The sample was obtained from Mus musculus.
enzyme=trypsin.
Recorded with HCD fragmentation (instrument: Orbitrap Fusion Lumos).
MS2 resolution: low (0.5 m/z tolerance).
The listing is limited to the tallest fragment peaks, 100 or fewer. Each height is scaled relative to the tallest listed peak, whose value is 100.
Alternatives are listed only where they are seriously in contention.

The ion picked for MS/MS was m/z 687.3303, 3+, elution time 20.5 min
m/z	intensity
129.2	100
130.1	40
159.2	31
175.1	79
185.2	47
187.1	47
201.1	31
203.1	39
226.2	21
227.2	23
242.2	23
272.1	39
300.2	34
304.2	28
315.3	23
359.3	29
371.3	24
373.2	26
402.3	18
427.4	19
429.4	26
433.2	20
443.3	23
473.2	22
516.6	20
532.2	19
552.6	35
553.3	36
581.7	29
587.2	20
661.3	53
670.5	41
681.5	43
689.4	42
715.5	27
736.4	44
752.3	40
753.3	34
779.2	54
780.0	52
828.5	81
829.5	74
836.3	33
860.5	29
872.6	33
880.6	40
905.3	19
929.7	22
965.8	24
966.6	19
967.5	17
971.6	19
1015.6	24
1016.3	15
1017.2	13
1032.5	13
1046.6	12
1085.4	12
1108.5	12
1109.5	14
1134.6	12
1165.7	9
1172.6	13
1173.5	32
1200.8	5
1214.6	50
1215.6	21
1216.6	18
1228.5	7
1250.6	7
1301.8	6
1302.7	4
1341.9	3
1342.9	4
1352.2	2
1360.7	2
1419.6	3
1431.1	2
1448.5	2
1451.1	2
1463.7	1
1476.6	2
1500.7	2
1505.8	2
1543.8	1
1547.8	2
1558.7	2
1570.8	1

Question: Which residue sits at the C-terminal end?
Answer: Arginine (R).

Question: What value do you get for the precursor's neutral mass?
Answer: 2058.969 Da = 3 × (m/z − 1.00728).

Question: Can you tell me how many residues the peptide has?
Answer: 18 residues.

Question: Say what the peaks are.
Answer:
- y1, 175.1
- y2, 304.2
- y3, 433.2
- y4, 532.2
- y5, 661.3
- y7, 860.5
- y8, 1046.6
- y9 3+, 373.2
- y10, 1214.6
- y11, 1342.9
- y12 2+, 736.4
- y13, 1558.7
- y14 2+, 828.5
- y14 3+, 552.6
- y15 3+, 581.7
- y17 2+, 965.8
- b2, 187.1
- b11, 1200.8
- b3-H2O, 300.2
- a14, 1500.7
- p-H2O 3+, 681.5
- imm(W), 159.2
- y10 iso1, 1215.6

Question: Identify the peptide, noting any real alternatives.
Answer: EGMSPSEKPAWAKEVEER
Posterior probability: 99%